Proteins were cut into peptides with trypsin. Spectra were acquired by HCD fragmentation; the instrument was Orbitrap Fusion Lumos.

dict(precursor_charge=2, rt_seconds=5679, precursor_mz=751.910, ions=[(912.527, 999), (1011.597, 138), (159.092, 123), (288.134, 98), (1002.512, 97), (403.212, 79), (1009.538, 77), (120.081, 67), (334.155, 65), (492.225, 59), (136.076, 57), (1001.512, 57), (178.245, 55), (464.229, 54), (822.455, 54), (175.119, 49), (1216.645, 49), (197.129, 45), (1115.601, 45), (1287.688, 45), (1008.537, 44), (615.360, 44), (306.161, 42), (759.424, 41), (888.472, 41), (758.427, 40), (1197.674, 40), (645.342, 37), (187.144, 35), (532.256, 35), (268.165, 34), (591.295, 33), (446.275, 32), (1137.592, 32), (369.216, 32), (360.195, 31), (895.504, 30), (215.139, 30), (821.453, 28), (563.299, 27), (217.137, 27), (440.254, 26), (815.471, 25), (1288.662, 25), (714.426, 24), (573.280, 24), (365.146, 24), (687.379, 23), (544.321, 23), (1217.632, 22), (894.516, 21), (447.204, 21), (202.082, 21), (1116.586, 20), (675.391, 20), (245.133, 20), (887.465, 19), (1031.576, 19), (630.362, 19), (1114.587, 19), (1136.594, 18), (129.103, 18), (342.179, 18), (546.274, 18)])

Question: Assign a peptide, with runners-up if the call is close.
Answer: GTFWVPTVAAIANR (very strong)

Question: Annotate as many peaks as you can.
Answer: 175.119 = y1 | 360.195 = y3 | 544.321 = y5 | 615.360 = y6 | 714.426 = y7 | 815.471 = y8 | 912.527 = y9 | 1011.597 = y10 | 1197.674 = y11 | 492.225 = b4 | 591.295 = b5 | 894.516 = y9-H2O | 895.504 = y9-NH3 | 288.134 = b3-H2O | 573.280 = b5-H2O | 464.229 = a4 | 563.299 = a5 | 197.129 = int(VP) | 334.155 = int(FW) | 369.216 = int(PTVA) | 440.254 = int(PTVAA) | 120.081 = Imm-F | 159.092 = Imm-W
Probably mixed in: LTATLNELLEPMR, charge 2, m/z 750.91; its peaks: 215.139 = b2 | 306.161 = y2 | 403.212 = y3 | 532.256 = y4 | 645.342 = y5 | 758.427 = y6 | 887.465 = y7 | 1001.512 = y8 | 1114.587 = y9